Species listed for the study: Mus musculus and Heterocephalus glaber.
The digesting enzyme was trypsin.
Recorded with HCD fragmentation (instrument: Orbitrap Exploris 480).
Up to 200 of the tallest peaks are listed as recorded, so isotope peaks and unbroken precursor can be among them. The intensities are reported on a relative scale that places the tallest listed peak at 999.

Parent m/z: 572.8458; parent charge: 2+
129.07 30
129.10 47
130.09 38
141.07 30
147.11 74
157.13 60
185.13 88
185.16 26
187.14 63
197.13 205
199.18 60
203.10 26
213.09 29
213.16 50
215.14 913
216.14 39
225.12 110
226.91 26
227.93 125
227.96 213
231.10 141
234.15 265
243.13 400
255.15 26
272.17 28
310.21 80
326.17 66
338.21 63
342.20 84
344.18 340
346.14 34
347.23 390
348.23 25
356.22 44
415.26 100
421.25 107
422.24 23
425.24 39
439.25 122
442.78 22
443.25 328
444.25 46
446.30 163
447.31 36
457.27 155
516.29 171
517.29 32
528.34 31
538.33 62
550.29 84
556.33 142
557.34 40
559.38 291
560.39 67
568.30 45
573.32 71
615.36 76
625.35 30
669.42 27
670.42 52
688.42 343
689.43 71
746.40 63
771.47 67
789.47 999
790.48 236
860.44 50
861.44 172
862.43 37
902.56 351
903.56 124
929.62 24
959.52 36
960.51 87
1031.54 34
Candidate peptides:
  Q[Deamidated]LITELVISK	very strong, 99%
Theoretical neutral mass: 1143.6751 Da
Intensity explained: 72%
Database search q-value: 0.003
Observed mass: 1143.677 Da
Order not fixed by the main ion series: Q1-L2
Ions assigned: [(789.47, "y7"), (215.14, "a2"), (243.13, "b2"), (347.23, "y3"), (902.56, "y8"), (688.42, "y6"), (344.18, "internal ITE"), (443.25, "internal TELV"), (559.38, "y5"), (234.15, "y2"), (790.48, "y7 isotope"), (446.30, "y4"), (457.27, "b4"), (231.10, "internal TE"), (903.56, "y8 isotope"), (439.25, "b4-H2O"), (225.12, "b2-H2O"), (342.20, "internal ELV"), (147.11, "y1"), (689.43, "y6 isotope"), (560.39, "y5 isotope"), (771.47, "y7-H2O"), (326.17, "internal ITE-H2O"), (338.21, "b3-H2O"), (670.42, "y6-H2O"), (213.16, "internal LV"), (129.10, "y1-H2O"), (444.25, "internal TELV isotope"), (568.30, "b5-H2O"), (356.22, "b3"), (130.09, "y1-NH3"), (447.31, "y4 isotope"), (213.09, "internal TE-H2O"), (185.16, "internal LV-CO"), (203.10, "internal TE-CO"), (348.23, "y3 isotope"), (442.78, "y8-H2O 2+")]